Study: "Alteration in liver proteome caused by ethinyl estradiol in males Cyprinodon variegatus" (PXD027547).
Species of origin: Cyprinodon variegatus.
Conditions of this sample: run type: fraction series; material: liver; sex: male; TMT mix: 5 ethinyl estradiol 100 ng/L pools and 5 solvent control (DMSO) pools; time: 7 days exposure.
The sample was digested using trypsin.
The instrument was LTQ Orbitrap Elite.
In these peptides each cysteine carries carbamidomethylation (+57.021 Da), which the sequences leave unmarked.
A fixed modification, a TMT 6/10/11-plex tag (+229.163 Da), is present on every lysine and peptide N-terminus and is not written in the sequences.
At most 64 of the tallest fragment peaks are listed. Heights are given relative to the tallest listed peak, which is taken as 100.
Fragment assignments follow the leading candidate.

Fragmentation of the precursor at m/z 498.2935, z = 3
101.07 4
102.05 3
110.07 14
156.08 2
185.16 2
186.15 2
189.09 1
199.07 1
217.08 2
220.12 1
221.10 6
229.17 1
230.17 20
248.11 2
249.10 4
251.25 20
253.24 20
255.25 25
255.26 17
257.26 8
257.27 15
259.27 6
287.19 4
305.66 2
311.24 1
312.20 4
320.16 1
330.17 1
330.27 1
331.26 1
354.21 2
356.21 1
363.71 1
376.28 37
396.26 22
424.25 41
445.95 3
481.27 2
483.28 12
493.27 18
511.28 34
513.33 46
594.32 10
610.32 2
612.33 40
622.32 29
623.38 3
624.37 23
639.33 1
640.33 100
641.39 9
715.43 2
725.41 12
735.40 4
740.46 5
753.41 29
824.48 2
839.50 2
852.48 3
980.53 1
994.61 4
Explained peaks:
376.28 → y1 +K
513.33 → y2 +H
641.39 → y3 +Q
740.46 → y4 +V
287.19 → b1 +G
424.25 → b2 +H
511.28 → b3 +S
640.33 → b4 +E
753.41 → b5 +L
852.48 → b6 +V
980.53 → b7 +Q
623.38 → y3-H2O
624.37 → y3-NH3
493.27 → b3-H2O
622.32 → b4-H2O
735.40 → b5-H2O
396.26 → a2
483.28 → a3
612.33 → a4
725.41 → a5
824.48 → a6
189.09 → internal SE-CO
199.07 → internal SE-H2O
217.08 → internal SE
330.17 → internal SEL
101.07 → imm Q
102.05 → imm E
110.07 → imm H
230.17 → tag ion
Proposed peptide: GHSELVQHK [0.99]
Modifications: only the fixed ones
Molecular formula: C60[13C]8H111N17[15N]2O18
Precursor error: +1.5 ppm
Share of listed intensity explained: 75%
Bond coverage: 8 of 8
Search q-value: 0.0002